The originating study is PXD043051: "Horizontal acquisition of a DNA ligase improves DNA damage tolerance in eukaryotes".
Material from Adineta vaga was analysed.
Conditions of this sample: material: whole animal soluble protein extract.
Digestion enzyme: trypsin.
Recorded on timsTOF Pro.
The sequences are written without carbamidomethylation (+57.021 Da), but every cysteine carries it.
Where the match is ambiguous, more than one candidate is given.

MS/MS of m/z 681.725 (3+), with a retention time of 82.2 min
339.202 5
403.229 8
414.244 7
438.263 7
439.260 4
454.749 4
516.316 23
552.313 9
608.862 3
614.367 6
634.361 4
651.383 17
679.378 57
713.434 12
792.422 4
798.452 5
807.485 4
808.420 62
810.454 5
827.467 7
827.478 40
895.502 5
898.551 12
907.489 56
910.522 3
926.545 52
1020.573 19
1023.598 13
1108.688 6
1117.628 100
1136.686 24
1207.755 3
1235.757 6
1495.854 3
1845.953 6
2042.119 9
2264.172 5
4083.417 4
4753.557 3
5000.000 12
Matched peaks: 403.23 = y3 +EVR, 516.32 = y4 +I, 679.38 = y5 +Y, 808.42 = y6 +E, 907.49 = y7 +V, 1020.57 = y8 +I, 1117.63 = y9 +P, 614.37 = b5, 713.43 = b6 +V, 827.48 = b7 +N, 414.24 = b7++, 926.55 = b8 +V, 1023.60 = b9 +P, 1136.69 = b10 +I, 1235.76 = b11 +V, 827.47 = y14-NH3++, 810.45 = b7-NH3, 898.55 = a8, 1108.69 = a10, 1207.76 = a11, 339.20 = internal PQL, 552.31 = internal PQLVN, 651.38 = internal PQLVNV
Candidates:
* FKPQLVNVPIVEYIEVR	0.99
Elemental formula: C97H155N23O25
Calculated mass: 2042.1564 Da
Intensity explained: 87%
Neutral mass: 2042.153 Da
Residues whose order the peaks leave open: F1-L5, E15-R17